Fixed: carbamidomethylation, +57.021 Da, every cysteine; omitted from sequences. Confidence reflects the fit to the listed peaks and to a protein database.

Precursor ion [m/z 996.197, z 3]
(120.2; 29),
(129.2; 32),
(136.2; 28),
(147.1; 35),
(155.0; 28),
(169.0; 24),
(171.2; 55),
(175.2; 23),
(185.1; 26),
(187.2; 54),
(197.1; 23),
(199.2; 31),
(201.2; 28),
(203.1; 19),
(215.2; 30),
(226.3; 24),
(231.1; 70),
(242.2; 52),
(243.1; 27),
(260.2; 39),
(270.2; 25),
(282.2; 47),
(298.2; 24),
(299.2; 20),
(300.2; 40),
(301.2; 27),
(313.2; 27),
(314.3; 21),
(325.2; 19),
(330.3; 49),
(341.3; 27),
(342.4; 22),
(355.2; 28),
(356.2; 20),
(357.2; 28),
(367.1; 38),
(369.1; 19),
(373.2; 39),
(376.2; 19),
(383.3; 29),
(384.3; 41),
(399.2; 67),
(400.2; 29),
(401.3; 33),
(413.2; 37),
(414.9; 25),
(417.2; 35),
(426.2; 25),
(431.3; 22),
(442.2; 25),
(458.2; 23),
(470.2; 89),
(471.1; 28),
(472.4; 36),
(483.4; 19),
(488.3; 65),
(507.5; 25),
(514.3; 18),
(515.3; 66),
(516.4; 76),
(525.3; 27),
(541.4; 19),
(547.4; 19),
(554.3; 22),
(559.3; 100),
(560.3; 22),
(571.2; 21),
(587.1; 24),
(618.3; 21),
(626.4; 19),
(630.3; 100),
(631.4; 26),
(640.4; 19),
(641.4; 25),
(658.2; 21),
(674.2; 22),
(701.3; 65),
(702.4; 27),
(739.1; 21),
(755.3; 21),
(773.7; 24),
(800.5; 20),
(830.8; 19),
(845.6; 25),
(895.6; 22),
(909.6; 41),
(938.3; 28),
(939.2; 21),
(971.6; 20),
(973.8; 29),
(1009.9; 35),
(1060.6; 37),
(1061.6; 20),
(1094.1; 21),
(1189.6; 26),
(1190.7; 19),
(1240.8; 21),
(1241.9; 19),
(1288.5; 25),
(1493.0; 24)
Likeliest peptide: [+26.0157]-FGVSAAAAVAVAAGPVEAAEEKTEFDVILK, fairly high, 90%
Bond coverage: 15 of 29; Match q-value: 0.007; From protein: Large ribosomal subunit protein bL12 (rplL, P0A7K4); Measured neutral mass: 2985.569 Da; Order taken from the database: F1-G2, A10-A12, P15-D26
Fragment annotation:
mz,ion
147.1,y1
260.2,y2
373.2,y3
187.2,y3^2
472.4,y4
909.6,y16^2
938.3,y17^2
973.8,y18^2
1094.1,y21^2
231.1,b2
330.3,b3
417.2,b4
488.3,b5
559.3,b6
630.3,b7
701.3,b8
800.5,b9
129.2,y1-18
242.2,y2-18
399.2,b4-18
739.1,b17-18^2
203.1,a2
120.2,Imm-F
560.3,b6 13C
631.4,b7 13C
702.4,b8 13C

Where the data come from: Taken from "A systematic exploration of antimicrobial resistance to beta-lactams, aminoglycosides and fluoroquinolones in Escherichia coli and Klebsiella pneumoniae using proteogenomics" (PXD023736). The sample was taken from Escherichia coli. The sample: material: cell pellet; medium: Mueller-Hinton II broth; time: overnight culture. The protease used was trypsin. Spectra from Orbitrap Fusion Lumos, fragmentation method HCD. Fragment tolerance: 0.5 m/z.